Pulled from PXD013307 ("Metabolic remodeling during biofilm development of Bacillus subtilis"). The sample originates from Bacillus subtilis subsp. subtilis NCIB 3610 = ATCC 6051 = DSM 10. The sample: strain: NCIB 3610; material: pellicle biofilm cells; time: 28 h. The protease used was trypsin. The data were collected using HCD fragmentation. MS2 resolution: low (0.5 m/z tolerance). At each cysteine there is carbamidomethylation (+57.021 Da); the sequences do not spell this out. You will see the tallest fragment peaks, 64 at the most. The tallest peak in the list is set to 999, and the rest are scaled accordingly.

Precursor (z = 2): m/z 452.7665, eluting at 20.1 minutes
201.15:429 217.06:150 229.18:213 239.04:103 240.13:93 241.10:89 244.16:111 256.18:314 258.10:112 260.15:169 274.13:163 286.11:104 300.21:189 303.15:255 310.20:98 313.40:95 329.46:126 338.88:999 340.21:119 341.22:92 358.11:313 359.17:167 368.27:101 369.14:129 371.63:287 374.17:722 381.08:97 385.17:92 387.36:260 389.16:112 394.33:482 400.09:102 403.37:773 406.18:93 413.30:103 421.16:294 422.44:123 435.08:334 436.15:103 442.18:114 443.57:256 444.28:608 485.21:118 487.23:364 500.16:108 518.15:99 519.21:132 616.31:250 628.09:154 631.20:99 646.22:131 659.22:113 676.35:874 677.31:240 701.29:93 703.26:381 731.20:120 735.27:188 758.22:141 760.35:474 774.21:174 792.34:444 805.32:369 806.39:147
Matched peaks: 274.13 = y2, 421.16 = y3, 676.35 = y5, 338.88 = y5(2+), 805.32 = y6, 403.37 = y6(2+), 229.18 = b2, 286.11 = b3, 631.20 = b5, 256.18 = y2-H2O, 201.15 = a2, 258.10 = a3, 443.57 = prec-H2O(2+), 677.31 = y5 M+1, 806.39 = y6 M+1
Putative IDs:
1) VEGK(but)FVR - 90%
Error: +0.7 ppm; Protein: Elongation factor G (fusA, P80868); Position in protein: 491-497; Protein's organism: Bacillus subtilis; Observed mass: 903.518 Da